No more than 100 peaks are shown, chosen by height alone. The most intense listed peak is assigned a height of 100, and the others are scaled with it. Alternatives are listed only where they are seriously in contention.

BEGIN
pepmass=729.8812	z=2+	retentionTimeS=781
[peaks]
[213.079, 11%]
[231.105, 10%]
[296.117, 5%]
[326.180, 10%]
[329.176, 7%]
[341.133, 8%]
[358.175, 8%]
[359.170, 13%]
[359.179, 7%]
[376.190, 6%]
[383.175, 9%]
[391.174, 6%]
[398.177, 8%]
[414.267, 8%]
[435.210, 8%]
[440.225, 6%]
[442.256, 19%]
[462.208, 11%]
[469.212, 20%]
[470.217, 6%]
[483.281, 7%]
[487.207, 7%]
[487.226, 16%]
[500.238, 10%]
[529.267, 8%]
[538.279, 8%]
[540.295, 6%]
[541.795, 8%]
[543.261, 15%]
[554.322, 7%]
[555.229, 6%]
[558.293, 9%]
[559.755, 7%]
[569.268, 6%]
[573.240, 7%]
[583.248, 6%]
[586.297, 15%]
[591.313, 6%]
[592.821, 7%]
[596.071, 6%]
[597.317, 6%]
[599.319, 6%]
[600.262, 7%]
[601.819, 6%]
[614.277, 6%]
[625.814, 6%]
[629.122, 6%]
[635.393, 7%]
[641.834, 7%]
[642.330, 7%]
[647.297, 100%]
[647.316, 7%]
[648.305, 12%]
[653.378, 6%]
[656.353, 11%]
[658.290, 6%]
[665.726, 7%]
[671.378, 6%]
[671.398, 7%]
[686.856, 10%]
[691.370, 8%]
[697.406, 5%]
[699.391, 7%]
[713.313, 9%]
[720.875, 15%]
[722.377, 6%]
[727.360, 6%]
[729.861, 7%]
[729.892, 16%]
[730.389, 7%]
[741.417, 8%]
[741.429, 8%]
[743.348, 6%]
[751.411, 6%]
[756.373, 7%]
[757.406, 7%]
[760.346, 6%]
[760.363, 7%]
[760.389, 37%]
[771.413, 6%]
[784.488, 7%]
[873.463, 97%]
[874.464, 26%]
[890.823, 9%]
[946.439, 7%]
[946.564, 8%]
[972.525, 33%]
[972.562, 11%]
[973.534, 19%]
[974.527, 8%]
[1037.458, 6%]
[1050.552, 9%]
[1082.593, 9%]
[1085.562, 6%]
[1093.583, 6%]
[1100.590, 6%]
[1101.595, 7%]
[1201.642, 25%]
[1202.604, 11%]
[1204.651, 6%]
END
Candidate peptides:
- AWTQVLLGQAEDK 99%
PTMs: none
Error: -2.5 ppm
Matched intensity: 47%
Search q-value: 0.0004
Protein match: Cytoplasmic dynein 1 heavy chain 1 (Dync1h1, Q9JHU4)
Position in protein: 919-931
Fragment annotation: 647.30 (y(6)), 873.46 (y(8)), 760.39 (y(7)), 972.53 (y(9)), 874.46 (y(8)+i), 1201.64 (y(11)), 469.21 (b(4)-H2O), 973.53 (y(9)+i), 487.23 (b(4)), 586.30 (b(5)), 720.88 (p-H2O²⁺), 359.17 (b(3)), 648.31 (y(6)+i), 1082.59 (y(10)-H2O), 1050.55 (b(10)-H2O), 541.80 (y(10)-H2O²⁺), 699.39 (b(6)), 592.82 (y(11)-NH3²⁺), 573.24 (y(5)-NH3), 1101.60 (y(10)+i), 1100.59 (y(10)), 391.17 (y(3)), 470.22 (b(4)-H2O+i), 743.35 (y(7)-NH3), 569.27 (b(5)-NH3)

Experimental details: The sample was sourced from Mus musculus. The study asks which proteins interact with or lie close to the radial spoke 3 protein CFAP91 in mouse testis and sperm. Testis lysates from wild-type mice and from Cfap91 knockout mice rescued with a CFAP91-BioID2-3xFLAG transgene were immunoprecipitated with anti-FLAG. Sperm from the same genotypes were biotin-labelled and streptavidin pull-downs were analysed by LC-MS/MS. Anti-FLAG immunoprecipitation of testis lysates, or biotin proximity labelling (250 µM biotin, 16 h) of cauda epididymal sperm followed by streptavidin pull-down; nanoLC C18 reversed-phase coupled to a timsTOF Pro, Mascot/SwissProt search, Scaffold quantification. Cleavage enzyme: trypsin.